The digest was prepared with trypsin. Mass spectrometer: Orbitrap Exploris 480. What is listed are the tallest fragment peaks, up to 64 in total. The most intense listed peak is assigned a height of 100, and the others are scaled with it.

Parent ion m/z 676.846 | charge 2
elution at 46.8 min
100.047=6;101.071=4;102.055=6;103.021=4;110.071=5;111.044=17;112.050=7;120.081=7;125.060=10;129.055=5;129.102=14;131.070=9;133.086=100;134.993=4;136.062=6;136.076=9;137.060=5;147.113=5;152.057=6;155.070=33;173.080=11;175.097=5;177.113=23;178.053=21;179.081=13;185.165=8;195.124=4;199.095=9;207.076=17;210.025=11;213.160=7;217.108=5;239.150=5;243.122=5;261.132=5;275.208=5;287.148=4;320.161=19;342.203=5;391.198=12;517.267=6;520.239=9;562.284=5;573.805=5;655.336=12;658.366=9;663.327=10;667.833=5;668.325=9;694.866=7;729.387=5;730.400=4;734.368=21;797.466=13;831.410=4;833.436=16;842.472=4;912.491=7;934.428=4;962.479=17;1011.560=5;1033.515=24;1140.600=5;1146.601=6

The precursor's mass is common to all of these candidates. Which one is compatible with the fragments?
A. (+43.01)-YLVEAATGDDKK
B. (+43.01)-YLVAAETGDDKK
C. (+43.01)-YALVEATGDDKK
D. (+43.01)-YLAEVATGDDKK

(+43.01)-YLAEVATGDDKK, labeled D. Series b and y, matched ions: 11 for A, 10 for B, 10 for C and 15 for D.

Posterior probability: 85%
Explained peaks: 147.113 (y1), 275.208 (y2), 562.284 (y5), 663.327 (y6), 734.368 (y7), 833.436 (y8), 962.479 (y9), 1033.515 (y10), 517.267 (y10^2), 1146.601 (y11), 573.805 (y11^2), 207.076 (b1), 320.161 (b2), 391.198 (b3), 520.239 (b4), 129.102 (y1-18), 179.081 (a1), 667.833 (prec-18^2), 668.325 (prec-17^2), 102.055 (immonium E), 136.076 (immonium Y)